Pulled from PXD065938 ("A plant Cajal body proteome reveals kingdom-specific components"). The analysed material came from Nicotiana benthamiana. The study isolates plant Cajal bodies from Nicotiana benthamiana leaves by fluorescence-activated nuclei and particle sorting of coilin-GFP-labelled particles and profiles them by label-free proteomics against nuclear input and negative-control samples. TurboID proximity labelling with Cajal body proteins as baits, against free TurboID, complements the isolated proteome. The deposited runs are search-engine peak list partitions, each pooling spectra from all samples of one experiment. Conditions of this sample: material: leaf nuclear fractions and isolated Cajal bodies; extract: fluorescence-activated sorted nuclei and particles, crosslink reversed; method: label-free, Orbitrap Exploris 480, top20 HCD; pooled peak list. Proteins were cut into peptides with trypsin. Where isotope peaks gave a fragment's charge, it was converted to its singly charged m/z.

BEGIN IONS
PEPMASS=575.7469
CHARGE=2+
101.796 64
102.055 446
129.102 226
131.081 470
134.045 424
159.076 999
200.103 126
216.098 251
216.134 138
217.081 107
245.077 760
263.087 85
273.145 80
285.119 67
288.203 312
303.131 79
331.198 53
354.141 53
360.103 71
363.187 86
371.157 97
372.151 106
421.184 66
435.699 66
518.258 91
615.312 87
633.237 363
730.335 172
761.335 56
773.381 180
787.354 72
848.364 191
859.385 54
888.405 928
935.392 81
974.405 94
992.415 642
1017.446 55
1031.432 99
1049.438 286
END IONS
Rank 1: SGASSKPSADED, 0.50; alternatively SAGSSKPSADED, 0.50
Measured neutral mass: 1149.479 Da
Annotation for the first candidate:
m/z 102.055: imm. E
m/z 131.081: int AS-CO
m/z 134.045: y1
m/z 159.076: int AS
m/z 216.098: b3
m/z 216.134: int SK
m/z 245.077: y2-H2O
m/z 263.087: y2
m/z 285.119: b4-H2O
m/z 303.131: b4
m/z 360.103: y3-H2O
m/z 371.157: int PSAD
m/z 372.151: b5-H2O
m/z 435.699: b10-H2O++
m/z 518.258: b6
m/z 615.312: b7
m/z 633.237: y6
m/z 761.335: y7
m/z 773.381: b9
m/z 848.364: y8
m/z 888.405: b10
m/z 935.392: y9
m/z 1017.446: b11